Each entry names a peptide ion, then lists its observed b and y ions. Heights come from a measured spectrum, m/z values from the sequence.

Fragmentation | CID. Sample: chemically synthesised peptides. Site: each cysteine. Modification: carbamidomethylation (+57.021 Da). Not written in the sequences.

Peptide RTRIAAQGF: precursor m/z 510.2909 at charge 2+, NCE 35
'166.086','24' "y1"
'223.108','23' "y2"
'258.156','5' "b2"
'264.174','2' "b4^2+"
'299.693','9' "b5^2+"
'335.211','12' "b6^2+"
'351.166','9' "y3"
'381.716','13' "y7^2+"
'399.241','36' "b7^2+"
'414.257','21' "b3"
'422.203','4' "y4"
'427.751','100' "b8^2+"
'432.240','2' "y8^2+"
'493.241','75' "y5"
'527.341','4' "b4"
'598.378','8' "b5"
'606.325','4' "y6"
'669.415','4' "b6"
'762.426','11' "y7"
'797.474','1' "b7"
'854.495','5' "b8"
'863.473','16' "y8"

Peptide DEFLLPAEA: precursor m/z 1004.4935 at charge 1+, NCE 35
'387.187','72' "y4"
'392.145','5' "b3"
'500.271','16' "y5"
'505.229','13' "b4"
'613.356','4' "y6"
'618.313','72' "b5"
'715.366','4' "b6"
'760.424','6' "y7"
'786.403','14' "b7"
'889.467','2' "y8"
'915.446','100' "b8"

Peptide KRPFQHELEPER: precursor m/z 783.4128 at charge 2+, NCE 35
'285.203','10' "b2"
'401.214','56' "y3"
'462.246','1' "b7^2+"
'529.325','3' "b4"
'530.257','4' "y4"
'583.309','4' "b9^2+"
'592.788','2' "y9^2+"
'631.836','5' "b10^2+"
'641.315','19' "y10^2+"
'643.341','34' "y5"
'657.383','4' "b5"
'696.357','6' "b11^2+"
'719.365','22' "y11^2+"
'772.384','7' "y6"
'794.442','6' "b6"
'909.442','12' "y7"
'923.485','33' "b7"
'1036.569','9' "b8"
'1037.501','9' "y8"
'1165.611','100' "b9"
'1184.569','2' "y9"
'1281.622','78' "y10"
'1391.707','36' "b11"

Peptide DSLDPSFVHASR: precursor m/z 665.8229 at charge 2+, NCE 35
'203.066','2' "b2"
'262.151','4' "y2"
'316.150','4' "b3"
'333.188','7' "y3"
'358.696','1' "y6^2+"
'402.212','2' "y7^2+"
'431.177','22' "b4"
'450.738','76' "y8^2+"
'470.247','22' "y4"
'499.733','2' "b9^2+"
'508.251','17' "y9^2+"
'535.251','3' "b10^2+"
'564.793','11' "y10^2+"
'569.315','11' "y5"
'608.309','20' "y11^2+"
'615.262','2' "b6"
'716.384','7' "y6"
'762.330','5' "b7"
'803.416','6' "y7"
'861.399','8' "b8"
'900.469','100' "y8"
'998.458','5' "b9"
'1015.496','13' "y9"
'1069.495','4' "b10"
'1156.527','2' "b11"

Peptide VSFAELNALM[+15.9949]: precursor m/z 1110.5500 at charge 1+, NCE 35
'464.217','13' "y4"
'534.256','3' "b5"
'577.301','12' "y5"
'647.340','14' "b6"
'706.344','11' "y6"
'761.383','24' "b7"
'777.381','8' "y7"
'832.420','71' "b8"
'924.450','13' "y8"
'945.504','100' "b9"
'1011.482','5' "y9"

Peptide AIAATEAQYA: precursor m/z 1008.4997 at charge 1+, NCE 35
'557.293','8' "b6"
'581.257','1' "y5"
'628.330','12' "b7"
'682.304','3' "y6"
'753.341','3' "y7"
'756.389','33' "b8"
'824.378','4' "y8"
'919.452','100' "b9"
'937.463','1' "y9"

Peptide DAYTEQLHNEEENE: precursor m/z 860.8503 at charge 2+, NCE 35
'262.103','7' "y2"
'350.135','4' "b3"
'391.146','6' "y3"
'451.182','5' "b4"
'520.189','5' "y4"
'580.225','5' "b5"
'601.260','3' "b10^2+"
'635.763','2' "y10^2+"
'649.231','3' "y5"
'665.781','11' "b11^2+"
'686.287','9' "y11^2+"
'708.284','9' "b6"
'730.302','40' "b12^2+"
'763.274','7' "y6"
'767.818','18' "y12^2+"
'787.324','100' "b13^2+"
'803.337','25' "y13^2+"
'821.368','21' "b7"
'900.333','15' "y7"
'958.427','12' "b8"
'1013.417','9' "y8"
'1072.469','6' "b9"
'1141.476','7' "y9"
'1201.512','25' "b10"
'1270.518','5' "y10"
'1330.555','32' "b11"
'1371.566','6' "y11"
'1459.597','39' "b12"

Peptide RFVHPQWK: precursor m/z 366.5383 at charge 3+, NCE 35
'147.113','3' "y1"
'270.656','31' "b4^2+"
'279.655','100' "y4^2+"
'304.177','1' "b2"
'333.192','7' "y2"
'348.185','7' "y5^2+"
'383.211','17' "b6^2+"
'403.245','38' "b3"
'461.251','4' "y3"
'471.253','2' "y7^2+"
'476.251','12' "b7^2+"
'540.304','52' "b4"
'558.303','37' "y4"
'765.415','1' "b6"

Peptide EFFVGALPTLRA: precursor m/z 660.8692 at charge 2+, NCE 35
'246.156','3' "y2"
'277.118','5' "b2"
'359.240','1' "y3"
'424.187','15' "b3"
'449.279','2' "y9^2+"
'460.288','2' "y4"
'523.255','24' "b4"
'557.341','100' "y5"
'580.277','6' "b5"
'596.348','3' "y11^2+"
'616.345','14' "b11^2+"
'651.314','14' "b6"
'670.425','29' "y6"
'741.462','14' "y7"
'764.398','43' "b7"
'798.483','60' "y8"
'897.552','16' "y9"
'1044.620','6' "y10"
'1075.582','2' "b10"